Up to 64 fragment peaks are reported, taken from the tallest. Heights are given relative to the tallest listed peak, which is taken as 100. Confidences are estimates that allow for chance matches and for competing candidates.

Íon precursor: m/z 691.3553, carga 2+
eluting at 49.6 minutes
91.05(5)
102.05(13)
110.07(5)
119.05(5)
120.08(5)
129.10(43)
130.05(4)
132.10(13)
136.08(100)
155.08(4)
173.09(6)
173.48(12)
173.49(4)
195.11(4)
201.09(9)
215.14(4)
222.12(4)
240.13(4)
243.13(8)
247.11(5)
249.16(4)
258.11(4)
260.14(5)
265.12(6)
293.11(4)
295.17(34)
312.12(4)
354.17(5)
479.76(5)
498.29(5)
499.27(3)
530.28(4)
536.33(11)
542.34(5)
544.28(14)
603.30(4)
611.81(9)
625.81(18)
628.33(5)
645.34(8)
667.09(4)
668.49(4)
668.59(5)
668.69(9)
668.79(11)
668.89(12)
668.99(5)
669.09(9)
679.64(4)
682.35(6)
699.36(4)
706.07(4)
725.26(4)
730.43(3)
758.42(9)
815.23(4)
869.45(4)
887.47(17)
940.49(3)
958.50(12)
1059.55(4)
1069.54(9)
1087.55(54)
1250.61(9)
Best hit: KMKQELEAEYL
Confidence in the match: very strong
Modified residues: none
Bond coverage: 7 of 10
Precursor neutral mass: 1380.696 Da
Assigned peaks:
  102.05 imm. E
  132.10 y1
  136.08 imm. Y
  173.09 EA-CO internal
  201.09 EA internal
  215.14 EL-CO internal
  243.13 EL internal
  258.11 QE internal
  260.14 b2
  265.12 EY-CO internal
  293.11 EY internal
  295.17 y2
  479.76 b8^2
  498.29 b4-H2O
  499.27 b4-NH3
  544.28 b9^2
  625.81 b10^2
  645.34 b5
  682.35 parent-H2O^2
  730.43 a6
  758.42 b6
  869.45 b7-H2O
  887.47 b7
  940.49 b8-H2O
  958.50 b8
  1059.55 a9
  1069.54 b9-H2O
  1087.55 b9
  1250.61 b10

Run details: Taxon: Homo sapiens. Sample conditions: run type: fraction series; strain: SK-N-MC expressing HLA-A*02:01; material: cells; health: Ewing sarcoma; treatment: interferon gamma; dose: 100 IU/mL; time: 24 h; extract: HLA class I peptides (bb7.2 immunoprecipitation); fraction: 10. The peptides under study were measured in the absence of a protease digestion step. Spectra were acquired by HCD fragmentation; the instrument was Orbitrap Fusion.